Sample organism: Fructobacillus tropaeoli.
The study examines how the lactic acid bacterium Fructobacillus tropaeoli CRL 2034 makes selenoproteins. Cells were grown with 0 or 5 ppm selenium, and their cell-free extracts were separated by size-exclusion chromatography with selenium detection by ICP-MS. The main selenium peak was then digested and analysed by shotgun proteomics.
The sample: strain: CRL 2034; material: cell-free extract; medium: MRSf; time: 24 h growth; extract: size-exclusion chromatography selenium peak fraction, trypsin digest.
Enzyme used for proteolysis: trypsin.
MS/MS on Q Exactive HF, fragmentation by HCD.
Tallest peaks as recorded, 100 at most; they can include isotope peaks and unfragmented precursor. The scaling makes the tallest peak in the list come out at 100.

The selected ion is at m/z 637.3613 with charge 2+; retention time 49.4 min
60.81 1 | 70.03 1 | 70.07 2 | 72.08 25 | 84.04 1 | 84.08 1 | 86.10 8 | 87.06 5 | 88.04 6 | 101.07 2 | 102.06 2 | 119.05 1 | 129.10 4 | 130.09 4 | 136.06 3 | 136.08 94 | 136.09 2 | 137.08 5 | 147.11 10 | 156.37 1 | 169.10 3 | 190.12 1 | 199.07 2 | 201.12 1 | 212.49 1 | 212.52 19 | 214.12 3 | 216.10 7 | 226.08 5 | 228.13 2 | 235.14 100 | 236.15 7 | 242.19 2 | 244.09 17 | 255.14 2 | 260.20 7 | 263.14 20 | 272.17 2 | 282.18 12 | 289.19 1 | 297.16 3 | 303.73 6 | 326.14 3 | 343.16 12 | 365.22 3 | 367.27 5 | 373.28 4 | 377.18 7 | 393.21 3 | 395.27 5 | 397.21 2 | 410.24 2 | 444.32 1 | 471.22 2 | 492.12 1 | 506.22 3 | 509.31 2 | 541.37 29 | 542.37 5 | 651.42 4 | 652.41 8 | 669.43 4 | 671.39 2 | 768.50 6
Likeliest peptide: YVNEVQPALIK - 99%
Modifications: none; Molecular formula: C59H96N14O17; Calculated mass: 1272.7078 Da; Precursor mass error: +0.2 ppm; Bonds covered: 9 of 10; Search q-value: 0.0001; Protein match: Large ribosomal subunit protein uL5 (rplE, A0A3F3HBK9); Organism: Fructobacillus tropaeoli; Order not fixed by the main ion series: Y1-V2
Labelled peaks: 147.11 = y1+, 260.20 = y2+, 373.28 = y3+, 444.32 = y4+, 541.37 = y5+, 669.43 = y6+, 768.50 = y7+, 263.14 = b2+, 377.18 = b3+, 506.22 = b4+, 129.10 = y1-H2O+, 130.09 = y1-NH3+, 242.19 = y2-H2O+, 652.41 = y6-NH3+, 235.14 = a2+, 169.10 = int PA, 214.12 = int VN, 216.10 = int NE-CO, 226.08 = int NE-H2O, 228.13 = int VQ, 244.09 = int NE, 282.18 = int PAL, 297.16 = int QPA, 343.16 = int VNE, 395.27 = int PALI, 410.24 = int QPAL, 471.22 = int NEVQ, 70.07 = immonium P, 72.08 = immonium V, 84.04 = immonium E-H2O, 84.08 = immonium K-NH3, 86.10 = immonium L/I, 87.06 = immonium N, 101.07 = immonium Q, 102.06 = immonium E, 136.08 = immonium Y, 137.08 = immonium Y iso1, 236.15 = a2+ iso1, 542.37 = y5+ iso1